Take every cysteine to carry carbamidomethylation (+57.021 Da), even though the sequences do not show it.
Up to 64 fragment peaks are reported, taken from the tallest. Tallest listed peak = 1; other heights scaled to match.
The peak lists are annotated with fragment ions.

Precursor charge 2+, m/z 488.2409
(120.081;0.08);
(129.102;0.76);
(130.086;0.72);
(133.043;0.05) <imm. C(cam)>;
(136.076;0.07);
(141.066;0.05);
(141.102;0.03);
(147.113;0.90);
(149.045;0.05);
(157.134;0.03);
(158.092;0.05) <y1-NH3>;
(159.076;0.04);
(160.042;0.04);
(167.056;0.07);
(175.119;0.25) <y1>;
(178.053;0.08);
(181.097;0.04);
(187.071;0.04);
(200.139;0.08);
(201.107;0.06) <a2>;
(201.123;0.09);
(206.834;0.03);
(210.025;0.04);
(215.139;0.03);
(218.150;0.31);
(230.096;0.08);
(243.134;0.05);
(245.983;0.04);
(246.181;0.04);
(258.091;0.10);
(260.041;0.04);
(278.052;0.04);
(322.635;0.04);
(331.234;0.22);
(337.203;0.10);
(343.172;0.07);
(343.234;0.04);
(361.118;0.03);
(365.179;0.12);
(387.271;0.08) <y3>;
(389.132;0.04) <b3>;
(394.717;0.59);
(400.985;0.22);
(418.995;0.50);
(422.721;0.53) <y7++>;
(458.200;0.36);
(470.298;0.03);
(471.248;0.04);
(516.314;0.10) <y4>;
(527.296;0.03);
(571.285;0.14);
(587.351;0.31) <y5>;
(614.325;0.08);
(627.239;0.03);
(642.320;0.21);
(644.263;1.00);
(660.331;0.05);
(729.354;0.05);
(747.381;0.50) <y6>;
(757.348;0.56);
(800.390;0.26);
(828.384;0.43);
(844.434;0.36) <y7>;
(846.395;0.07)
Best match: MPCAELVR - 99%
PTMs: only the fixed ones
Chemical formula: C40H70N12O12S2
Theoretical neutral mass: 974.4678 Da
Precursor error: -0.5 ppm
Share of listed intensity explained: 20%
Cleavages seen: 6 of 7
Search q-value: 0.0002
Protein match: Insulin-like growth factor-binding protein 2 (IGFBP2, P18065)
Location: 73-80
Protein's organism: Homo sapiens
Observed mass: 974.467 Da

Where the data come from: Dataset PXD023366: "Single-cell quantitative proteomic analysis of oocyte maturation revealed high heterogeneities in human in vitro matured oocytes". This one is from Homo sapiens. Single-cell label-free proteomics compared human oocytes at the germinal vesicle (immature) stage with metaphase II oocytes matured in vitro or in vivo, to describe protein changes during maturation and heterogeneity of in vitro matured oocytes. Several oocytes were often taken from the same donor. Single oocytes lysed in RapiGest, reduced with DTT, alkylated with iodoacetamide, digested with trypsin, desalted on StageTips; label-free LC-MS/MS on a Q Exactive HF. Sample details: material: oocyte (single cell); time: germinal vesicle stage; treatment: none (immature). The peptides come from proteins digested with trypsin. Tandem mass spectra were obtained on Q Exactive HF by means of HCD fragmentation.